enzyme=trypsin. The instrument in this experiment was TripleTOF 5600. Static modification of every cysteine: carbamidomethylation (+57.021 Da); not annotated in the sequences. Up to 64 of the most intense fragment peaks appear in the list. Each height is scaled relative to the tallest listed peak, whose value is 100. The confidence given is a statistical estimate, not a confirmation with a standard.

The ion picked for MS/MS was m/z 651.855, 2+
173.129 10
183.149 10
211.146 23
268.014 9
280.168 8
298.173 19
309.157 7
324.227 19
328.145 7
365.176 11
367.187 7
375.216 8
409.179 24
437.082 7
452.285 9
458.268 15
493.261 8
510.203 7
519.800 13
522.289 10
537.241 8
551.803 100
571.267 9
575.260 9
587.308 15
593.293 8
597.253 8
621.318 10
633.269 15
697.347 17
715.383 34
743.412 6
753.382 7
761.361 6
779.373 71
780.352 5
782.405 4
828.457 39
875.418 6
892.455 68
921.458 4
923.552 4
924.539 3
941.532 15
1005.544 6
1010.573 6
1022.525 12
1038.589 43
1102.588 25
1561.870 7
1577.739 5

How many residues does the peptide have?
It has 11 residues.

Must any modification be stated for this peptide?
Yes. Modification list: oxidation on M10.

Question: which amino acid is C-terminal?
R, arginine.

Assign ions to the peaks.
409.179 y3 +SM(ox)R; 779.373 y6 +QEI; 892.455 y7 +I; 1005.544 y8 +L; 1102.588 y9 +P; 551.803 y9^2; 298.173 b3 +SLP; 761.361 y6-H2O; 828.457 y7-CH4SO; 875.418 y7-NH3; 1038.589 y9-CH4SO; 519.800 y9-CH4SO^2; 280.168 b3-H2O; 173.129 a2; 183.149 internal LP-CO; 211.146 internal LP; 324.227 internal LPL; 452.285 internal PLIQ

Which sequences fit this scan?
1) SLPLIQEISM(ox)R | 99%

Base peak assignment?
The ion y9^2 accounts for m/z 551.803: the last 9 residues (PLIQEISMR), charge 2+.

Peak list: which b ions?
b3.